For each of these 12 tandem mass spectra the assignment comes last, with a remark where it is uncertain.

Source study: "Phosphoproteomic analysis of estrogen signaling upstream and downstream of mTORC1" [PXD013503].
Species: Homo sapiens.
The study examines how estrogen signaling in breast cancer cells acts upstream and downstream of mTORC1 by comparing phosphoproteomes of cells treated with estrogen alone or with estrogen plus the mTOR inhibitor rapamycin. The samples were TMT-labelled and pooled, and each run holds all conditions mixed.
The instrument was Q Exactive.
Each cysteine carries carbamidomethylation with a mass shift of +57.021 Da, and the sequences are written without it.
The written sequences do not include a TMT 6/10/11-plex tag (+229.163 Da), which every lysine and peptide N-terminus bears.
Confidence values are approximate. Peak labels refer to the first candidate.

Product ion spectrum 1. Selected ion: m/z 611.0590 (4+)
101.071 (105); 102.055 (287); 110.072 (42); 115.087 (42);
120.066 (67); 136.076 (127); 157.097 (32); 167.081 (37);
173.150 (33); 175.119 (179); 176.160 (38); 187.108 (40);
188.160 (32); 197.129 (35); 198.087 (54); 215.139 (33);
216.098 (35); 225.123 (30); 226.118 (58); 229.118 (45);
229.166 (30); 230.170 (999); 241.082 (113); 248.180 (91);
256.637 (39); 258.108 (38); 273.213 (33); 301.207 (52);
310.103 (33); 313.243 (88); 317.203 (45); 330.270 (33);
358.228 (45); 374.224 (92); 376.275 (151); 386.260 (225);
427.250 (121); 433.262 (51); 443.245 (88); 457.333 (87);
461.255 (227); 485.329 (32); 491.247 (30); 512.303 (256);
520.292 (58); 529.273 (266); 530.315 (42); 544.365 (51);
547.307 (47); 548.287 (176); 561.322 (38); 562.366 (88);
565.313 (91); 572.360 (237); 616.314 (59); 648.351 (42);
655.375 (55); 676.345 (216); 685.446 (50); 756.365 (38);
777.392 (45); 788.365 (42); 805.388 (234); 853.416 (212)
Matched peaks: none made
Likeliest peptide: no peptide assigned

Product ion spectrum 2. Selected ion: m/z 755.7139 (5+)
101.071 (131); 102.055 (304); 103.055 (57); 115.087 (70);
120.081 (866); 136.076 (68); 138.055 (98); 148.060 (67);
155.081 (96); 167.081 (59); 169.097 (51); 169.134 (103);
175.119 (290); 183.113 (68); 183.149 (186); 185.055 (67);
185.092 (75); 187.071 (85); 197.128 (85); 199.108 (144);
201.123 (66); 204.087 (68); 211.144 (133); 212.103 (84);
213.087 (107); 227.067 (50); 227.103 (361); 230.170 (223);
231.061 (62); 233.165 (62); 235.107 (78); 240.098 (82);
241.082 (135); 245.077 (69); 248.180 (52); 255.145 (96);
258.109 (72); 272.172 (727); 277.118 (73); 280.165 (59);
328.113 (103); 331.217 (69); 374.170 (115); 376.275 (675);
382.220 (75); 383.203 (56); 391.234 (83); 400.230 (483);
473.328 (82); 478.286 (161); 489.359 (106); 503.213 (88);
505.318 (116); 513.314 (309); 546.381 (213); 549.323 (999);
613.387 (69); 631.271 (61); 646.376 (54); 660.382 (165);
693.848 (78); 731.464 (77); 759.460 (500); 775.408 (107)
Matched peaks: none made
Likeliest peptide: no confident match

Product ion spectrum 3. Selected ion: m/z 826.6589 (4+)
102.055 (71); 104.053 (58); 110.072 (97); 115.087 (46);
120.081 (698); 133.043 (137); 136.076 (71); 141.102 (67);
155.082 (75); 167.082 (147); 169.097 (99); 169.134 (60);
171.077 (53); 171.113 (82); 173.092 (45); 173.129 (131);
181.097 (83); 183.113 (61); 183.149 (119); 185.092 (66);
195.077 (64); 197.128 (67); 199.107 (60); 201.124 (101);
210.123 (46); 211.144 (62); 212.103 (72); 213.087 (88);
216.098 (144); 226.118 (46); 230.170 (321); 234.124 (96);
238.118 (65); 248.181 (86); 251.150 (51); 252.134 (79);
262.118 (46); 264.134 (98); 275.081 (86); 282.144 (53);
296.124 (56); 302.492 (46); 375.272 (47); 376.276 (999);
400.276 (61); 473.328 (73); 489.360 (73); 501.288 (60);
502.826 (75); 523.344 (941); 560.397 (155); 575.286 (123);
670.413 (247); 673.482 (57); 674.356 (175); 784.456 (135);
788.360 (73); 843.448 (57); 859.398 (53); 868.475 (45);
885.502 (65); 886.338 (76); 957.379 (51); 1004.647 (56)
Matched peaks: none made
Likeliest peptide: no reliable match

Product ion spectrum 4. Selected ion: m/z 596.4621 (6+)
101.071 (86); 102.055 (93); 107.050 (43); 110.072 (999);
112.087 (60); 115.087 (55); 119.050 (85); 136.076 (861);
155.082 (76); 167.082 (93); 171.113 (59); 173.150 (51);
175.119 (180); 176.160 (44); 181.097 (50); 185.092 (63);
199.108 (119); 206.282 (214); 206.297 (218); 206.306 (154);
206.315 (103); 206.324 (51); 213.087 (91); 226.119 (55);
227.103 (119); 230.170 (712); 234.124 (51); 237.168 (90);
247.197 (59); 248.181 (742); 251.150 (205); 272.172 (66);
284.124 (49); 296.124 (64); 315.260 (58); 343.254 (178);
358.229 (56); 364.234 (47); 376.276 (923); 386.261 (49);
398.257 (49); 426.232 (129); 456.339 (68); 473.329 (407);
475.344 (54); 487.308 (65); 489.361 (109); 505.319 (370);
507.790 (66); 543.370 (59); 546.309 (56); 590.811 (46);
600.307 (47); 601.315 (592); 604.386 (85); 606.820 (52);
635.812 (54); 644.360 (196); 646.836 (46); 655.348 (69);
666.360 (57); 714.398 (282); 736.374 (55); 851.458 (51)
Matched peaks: none made
Likeliest peptide: no confident match

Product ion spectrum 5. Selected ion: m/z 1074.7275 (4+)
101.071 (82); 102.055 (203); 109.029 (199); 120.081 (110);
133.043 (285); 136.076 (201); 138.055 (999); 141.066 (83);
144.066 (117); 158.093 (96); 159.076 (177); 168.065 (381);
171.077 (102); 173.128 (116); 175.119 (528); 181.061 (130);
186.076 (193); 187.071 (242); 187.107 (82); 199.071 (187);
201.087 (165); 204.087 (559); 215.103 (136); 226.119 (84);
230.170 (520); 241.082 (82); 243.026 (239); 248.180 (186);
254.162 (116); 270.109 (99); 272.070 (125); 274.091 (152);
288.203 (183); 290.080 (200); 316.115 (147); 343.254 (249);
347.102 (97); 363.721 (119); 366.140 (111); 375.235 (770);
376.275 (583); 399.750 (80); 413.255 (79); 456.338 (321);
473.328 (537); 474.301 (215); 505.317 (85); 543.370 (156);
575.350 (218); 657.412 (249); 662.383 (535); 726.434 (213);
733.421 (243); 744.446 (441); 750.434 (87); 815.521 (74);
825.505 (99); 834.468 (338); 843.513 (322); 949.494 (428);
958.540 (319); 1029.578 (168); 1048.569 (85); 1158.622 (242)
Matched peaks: none made
Likeliest peptide: unidentified

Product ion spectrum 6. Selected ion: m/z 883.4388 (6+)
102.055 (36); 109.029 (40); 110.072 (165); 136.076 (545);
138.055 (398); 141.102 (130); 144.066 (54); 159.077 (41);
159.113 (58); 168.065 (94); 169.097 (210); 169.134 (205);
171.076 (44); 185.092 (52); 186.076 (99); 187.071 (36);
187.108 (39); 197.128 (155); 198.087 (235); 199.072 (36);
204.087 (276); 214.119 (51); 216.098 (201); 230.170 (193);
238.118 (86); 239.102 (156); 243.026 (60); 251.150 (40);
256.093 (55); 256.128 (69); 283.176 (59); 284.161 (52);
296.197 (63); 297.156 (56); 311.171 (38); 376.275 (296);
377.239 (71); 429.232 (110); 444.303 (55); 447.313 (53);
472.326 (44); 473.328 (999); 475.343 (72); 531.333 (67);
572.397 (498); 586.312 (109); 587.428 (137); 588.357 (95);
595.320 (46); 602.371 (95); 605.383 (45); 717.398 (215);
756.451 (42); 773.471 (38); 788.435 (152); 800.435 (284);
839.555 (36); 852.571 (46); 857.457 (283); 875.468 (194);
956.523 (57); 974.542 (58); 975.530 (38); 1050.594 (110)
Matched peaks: none made
Likeliest peptide: unknown

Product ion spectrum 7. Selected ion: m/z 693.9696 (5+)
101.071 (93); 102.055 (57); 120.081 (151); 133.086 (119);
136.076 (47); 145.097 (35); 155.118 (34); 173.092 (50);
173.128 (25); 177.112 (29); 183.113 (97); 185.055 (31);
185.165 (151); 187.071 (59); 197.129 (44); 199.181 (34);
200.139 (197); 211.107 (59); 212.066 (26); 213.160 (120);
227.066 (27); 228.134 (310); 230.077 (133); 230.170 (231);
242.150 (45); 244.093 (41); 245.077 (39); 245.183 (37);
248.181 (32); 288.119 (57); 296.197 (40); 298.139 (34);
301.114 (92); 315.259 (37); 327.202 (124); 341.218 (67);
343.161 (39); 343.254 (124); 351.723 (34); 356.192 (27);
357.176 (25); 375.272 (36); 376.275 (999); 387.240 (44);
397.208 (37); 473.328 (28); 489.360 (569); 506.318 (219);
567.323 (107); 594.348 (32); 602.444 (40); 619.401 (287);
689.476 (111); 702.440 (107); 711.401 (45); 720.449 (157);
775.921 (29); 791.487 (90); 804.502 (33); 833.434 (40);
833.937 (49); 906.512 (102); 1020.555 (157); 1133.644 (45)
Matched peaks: none made
Likeliest peptide: not identified

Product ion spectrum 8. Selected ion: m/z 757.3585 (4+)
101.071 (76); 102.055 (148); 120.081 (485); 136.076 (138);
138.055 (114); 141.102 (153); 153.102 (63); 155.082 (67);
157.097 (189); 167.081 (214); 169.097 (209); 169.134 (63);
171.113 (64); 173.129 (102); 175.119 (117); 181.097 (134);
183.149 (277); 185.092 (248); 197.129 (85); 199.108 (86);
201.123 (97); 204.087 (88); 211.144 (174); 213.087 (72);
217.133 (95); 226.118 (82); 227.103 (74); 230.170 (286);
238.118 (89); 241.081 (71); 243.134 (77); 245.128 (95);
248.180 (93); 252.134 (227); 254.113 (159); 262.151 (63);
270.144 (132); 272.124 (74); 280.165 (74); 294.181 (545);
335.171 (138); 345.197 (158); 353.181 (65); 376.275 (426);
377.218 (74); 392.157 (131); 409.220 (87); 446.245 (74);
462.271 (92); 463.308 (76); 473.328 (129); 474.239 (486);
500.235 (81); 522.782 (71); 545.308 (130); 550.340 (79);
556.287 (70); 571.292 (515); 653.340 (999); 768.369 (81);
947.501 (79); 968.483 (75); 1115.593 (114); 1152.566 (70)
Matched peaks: none made
Likeliest peptide: not identified

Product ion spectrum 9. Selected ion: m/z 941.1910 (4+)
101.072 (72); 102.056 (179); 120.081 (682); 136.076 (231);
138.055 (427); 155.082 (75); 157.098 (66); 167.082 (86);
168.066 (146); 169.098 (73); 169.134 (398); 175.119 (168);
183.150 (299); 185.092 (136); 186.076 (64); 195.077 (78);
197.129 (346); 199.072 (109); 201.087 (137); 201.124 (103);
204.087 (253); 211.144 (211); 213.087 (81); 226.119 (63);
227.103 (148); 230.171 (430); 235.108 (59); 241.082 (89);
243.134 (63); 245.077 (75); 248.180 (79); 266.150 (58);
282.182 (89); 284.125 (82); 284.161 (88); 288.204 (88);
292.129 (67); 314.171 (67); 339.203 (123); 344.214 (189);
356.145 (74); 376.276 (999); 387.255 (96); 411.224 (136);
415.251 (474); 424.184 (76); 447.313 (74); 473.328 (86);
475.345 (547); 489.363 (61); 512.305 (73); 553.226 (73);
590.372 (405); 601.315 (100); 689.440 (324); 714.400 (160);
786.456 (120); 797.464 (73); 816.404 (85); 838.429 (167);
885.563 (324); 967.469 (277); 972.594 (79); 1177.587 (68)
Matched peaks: none made
Likeliest peptide: no peptide assigned

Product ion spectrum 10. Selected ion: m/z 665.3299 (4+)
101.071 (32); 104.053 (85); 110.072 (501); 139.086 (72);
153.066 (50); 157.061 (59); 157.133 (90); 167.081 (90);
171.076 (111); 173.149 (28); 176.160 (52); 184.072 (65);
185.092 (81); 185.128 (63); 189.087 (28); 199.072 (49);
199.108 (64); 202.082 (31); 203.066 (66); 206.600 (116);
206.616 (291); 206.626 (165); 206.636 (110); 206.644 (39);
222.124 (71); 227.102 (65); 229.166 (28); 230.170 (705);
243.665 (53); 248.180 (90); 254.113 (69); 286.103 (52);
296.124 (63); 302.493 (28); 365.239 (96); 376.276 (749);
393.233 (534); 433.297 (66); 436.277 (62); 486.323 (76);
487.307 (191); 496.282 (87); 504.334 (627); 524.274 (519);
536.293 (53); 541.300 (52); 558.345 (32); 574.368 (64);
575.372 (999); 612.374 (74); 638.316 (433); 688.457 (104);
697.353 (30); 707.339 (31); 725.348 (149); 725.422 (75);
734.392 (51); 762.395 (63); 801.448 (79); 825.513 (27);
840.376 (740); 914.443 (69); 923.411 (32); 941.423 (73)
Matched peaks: y(1) (376.28); y(2) (504.33); y(3) (575.37); y(4) (688.46); y(5) (825.51); y(8)++ (612.37); y(10)++ (725.42); b(1) (393.23); b(2) (524.27); b(3) (638.32); b(4) (725.35); b(5) (840.38); b(6) (941.42); y(2)-H2O (486.32); y(2)-NH3 (487.31); y(3)-NH3 (558.35); b(4)-H2O (707.34); b(6)-H2O (923.41); a(1) (365.24); a(2) (496.28); a(4) (697.35); int. LA-CO (157.13); int. NS-H2O (184.07); int. LA (185.13); int. PE-CO (199.11); int. NS (202.08); int. SD (203.07); int. PE (227.10); int. LREH (536.29); int. PELREH (762.40); immonium Q (101.07); immonium M (104.05); immonium H (110.07); intact tag (230.17)
Likeliest peptide: YMNSDTTS[Phospho]PELREHLAQK
Assignment confidence: strong
Lower-ranked matches: YMNSDTT[Phospho]SPELREHLAQK (very weak)
Positional isomers that this scan does not fully resolve.
Modified residues: phosphorylation on S8; Formula: C105[13C]8H183N28[15N]2O39PS; Order not fixed by the main ion series: T7-S8, P9-E10, L11-E13

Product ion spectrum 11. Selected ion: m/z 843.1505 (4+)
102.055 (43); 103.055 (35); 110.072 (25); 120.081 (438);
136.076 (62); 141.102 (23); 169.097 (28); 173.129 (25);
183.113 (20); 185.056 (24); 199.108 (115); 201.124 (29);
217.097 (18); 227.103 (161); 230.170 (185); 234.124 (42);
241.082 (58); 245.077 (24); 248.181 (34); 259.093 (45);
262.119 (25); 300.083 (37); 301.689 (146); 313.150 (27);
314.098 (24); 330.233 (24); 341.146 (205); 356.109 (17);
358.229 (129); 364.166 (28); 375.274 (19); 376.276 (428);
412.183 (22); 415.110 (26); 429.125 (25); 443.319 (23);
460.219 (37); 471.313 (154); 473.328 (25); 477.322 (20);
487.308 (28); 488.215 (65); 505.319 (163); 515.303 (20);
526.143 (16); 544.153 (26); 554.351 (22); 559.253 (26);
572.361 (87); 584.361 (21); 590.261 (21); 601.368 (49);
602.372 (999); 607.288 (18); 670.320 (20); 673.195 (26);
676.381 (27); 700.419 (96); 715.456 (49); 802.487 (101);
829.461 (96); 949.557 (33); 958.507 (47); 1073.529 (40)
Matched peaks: none made
Likeliest peptide: unknown

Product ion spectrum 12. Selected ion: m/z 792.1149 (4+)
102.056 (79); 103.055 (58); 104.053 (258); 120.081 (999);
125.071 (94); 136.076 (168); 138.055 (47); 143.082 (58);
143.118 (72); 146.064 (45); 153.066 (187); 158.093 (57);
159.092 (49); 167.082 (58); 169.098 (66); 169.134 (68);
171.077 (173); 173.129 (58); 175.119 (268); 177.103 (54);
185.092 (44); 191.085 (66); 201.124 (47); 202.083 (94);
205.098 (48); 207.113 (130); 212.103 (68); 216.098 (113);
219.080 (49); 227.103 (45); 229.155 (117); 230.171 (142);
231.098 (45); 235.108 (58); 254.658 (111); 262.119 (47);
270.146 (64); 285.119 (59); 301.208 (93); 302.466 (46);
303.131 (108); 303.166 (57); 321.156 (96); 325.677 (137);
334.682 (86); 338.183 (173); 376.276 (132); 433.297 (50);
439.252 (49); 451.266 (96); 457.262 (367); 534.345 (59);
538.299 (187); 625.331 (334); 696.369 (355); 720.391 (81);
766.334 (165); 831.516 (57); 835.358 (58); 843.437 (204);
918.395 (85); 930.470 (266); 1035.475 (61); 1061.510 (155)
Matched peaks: none made
Likeliest peptide: no peptide assigned